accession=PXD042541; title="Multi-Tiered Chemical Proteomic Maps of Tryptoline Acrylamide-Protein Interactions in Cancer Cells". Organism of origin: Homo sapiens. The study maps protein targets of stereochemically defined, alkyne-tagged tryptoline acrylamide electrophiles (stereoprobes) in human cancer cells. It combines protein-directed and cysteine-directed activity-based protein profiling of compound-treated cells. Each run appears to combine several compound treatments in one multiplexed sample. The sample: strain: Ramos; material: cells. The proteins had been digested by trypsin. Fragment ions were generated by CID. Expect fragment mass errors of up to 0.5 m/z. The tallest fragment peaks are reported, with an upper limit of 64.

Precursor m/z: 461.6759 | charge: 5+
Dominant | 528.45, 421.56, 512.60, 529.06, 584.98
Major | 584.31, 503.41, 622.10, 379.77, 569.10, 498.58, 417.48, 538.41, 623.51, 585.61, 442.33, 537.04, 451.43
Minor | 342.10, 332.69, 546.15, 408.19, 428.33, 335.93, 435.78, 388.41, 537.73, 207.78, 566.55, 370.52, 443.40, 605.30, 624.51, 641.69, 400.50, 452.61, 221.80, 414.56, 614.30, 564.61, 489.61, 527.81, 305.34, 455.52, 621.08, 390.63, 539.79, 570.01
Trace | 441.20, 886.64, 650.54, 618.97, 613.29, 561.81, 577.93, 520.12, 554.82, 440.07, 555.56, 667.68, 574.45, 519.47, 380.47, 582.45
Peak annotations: y1 +K[TMTpro] 451.43, y2 +D 566.55, y3 +G 623.51, y4^2+ +K[TMTpro] 528.45, y5^2+ +L 584.98, y6^2+ +L 641.69, y6^3+ 428.33, y9^3+ +ESH 546.15, y10^3+ +D 584.31, y11^3+ +L 622.10, b1 +[TMTpro]-H 442.33, b1^2+ 221.80, b2 +L 555.56, b3^2+ +D 335.93, b4^2+ +E 400.50, b5 +S 886.64, b6^2+ +H 512.60, b6^3+ 342.10, b7^2+ +L 569.10, b7^3+ 379.77, b8^3+ +L 417.48, b1 iso1 443.40, y1 iso1 452.61, y3 iso1 624.51
Match: [TMTpro]-HLDESHLLK[TMTpro]GDK[TMTpro]
Est. probability: 99%
Not ruled out: none found
Precursor error: +0.5 ppm; Intensity explained: 54%; Measured neutral mass: 2303.343 Da